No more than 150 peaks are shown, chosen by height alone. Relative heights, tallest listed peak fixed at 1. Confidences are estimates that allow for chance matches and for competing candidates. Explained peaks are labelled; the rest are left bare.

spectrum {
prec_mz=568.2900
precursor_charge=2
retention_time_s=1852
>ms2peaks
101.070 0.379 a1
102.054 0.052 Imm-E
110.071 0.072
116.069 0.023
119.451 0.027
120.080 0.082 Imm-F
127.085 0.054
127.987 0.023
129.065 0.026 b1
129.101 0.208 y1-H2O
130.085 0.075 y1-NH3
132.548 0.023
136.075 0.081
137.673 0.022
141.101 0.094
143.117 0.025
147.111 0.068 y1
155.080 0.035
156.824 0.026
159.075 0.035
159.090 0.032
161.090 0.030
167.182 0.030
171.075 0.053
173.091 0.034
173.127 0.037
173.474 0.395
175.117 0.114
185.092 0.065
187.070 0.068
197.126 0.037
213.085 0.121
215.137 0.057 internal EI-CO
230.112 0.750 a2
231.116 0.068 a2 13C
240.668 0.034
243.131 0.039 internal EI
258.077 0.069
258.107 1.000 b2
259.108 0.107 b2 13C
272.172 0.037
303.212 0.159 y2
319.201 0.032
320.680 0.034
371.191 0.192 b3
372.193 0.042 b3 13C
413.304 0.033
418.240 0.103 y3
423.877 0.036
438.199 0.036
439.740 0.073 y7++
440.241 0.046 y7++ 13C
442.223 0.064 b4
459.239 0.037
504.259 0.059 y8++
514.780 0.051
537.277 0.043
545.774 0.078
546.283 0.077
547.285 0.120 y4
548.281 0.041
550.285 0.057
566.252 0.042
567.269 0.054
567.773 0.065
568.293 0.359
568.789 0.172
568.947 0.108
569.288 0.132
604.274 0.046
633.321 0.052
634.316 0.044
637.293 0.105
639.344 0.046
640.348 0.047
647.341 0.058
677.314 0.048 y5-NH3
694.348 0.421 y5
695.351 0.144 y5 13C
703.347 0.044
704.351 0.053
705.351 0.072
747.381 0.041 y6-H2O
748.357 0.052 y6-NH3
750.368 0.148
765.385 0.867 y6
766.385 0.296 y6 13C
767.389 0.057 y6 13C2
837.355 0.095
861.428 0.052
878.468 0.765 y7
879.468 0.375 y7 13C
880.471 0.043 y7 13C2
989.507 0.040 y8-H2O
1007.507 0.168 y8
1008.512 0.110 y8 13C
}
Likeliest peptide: [+57.0215]-AEIAFEDRK (confidence 0.85)
PTMs: carbamidomethylation on the N-terminus | Molecular formula: C49H78N14O17 | Theoretical neutral mass: 1134.5669 Da | Precursor error: -1.3 ppm | Intensity explained: 64% | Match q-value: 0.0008 | Residues the ladder does not order: none

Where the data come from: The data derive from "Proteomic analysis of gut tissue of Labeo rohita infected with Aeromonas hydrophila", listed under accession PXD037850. Sample origin: Labeo rohita. Experimental condition: material: intestine tissue; treatment: vehicle (PBS injection); time: 48 hours post infection. Proteolytic enzyme: trypsin. Instrument used: Orbitrap Fusion. Fragmentation used: HCD.